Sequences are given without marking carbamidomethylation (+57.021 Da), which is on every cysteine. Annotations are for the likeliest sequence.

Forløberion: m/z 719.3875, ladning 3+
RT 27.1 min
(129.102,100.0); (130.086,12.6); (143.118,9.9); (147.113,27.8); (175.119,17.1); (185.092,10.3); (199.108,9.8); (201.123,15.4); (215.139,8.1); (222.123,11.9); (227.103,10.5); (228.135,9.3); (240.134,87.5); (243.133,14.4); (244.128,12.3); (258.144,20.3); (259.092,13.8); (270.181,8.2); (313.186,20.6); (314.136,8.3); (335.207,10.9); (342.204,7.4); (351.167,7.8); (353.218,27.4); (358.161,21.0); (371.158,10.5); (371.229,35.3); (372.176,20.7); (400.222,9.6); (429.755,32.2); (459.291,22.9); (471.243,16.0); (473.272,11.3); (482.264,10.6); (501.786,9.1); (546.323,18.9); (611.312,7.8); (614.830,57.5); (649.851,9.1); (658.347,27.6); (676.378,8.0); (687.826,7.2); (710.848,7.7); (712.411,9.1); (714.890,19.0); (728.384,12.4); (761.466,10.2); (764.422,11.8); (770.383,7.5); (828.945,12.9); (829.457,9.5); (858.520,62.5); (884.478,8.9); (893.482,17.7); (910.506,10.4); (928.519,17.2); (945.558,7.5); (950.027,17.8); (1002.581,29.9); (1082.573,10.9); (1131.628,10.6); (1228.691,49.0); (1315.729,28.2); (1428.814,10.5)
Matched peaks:
y1 +K 147.113
y4 +PSK 459.291
y5 +S 546.323
y8(2+) +PSK 429.755
y9(2+) +S 473.272
y10(2+) +G 501.786
y12(2+) +PE 614.830
y13(2+) +S 658.347
y14(2+) +L 714.890
y15(2+) +V 764.422
y16(2+) +E 828.945
b2 +EK 258.144
b3 +I 371.229
b6 +EEV 728.384
y1-H2O 129.102
y1-NH3 130.086
y9-NH3 928.519
b2-H2O 240.134
b3-H2O 353.218
b4-H2O 482.264
b5-H2O 611.312
SP internal 185.092
PE-CO internal 199.108
LS internal 201.123
IE-CO internal 215.139
PE internal 227.103
IE internal 243.133
EE internal 259.092
PSK internal 313.186
SPE internal 314.136
EVL internal 342.204
EEV internal 358.161
SPEG internal 371.158
IEE internal 372.176
SPSK internal 400.222
IEEV internal 471.243
Proposed peptide: EKIEEVLSPEGSPSKSPSKK
Est. probability: 99%
Modified residues: none; Formula: C93H158N24O34; Monoisotopic mass: 2155.1372 Da; Precursor error: +1.6 ppm; Share of listed intensity explained: 65%; Cleavages seen: 13 of 19; Protein match: Gamma-adducin (ADD3, Q9UEY8); Residues: 666-685; Precursor neutral mass: 2155.141 Da

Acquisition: The sample comes from Homo sapiens. Conditions of this sample: clinical group: histologically normal; time: fetal; material: gut; extract: basic reversed-phase peptide fractionation; method: basic reversed-phase fractionation, LTQ Orbitrap Elite; fraction: 18. Method used for fragmentation: HCD.